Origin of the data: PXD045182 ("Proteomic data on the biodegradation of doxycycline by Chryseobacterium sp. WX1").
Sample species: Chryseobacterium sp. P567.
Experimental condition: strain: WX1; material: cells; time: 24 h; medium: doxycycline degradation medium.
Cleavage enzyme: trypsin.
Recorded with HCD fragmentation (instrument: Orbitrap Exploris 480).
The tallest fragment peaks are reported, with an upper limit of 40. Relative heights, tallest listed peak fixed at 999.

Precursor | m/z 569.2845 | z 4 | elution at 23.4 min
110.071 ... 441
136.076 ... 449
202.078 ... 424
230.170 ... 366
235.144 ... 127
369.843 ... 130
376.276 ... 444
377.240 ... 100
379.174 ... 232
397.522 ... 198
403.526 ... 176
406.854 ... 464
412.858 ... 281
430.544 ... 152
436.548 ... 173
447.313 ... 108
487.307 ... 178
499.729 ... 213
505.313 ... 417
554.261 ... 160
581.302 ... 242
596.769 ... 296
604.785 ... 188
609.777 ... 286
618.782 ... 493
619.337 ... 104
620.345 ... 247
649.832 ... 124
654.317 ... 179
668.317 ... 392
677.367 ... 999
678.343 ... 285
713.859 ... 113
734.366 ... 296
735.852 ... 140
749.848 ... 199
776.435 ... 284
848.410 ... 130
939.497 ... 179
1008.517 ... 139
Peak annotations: no assignments
Likeliest peptide: no peptide assigned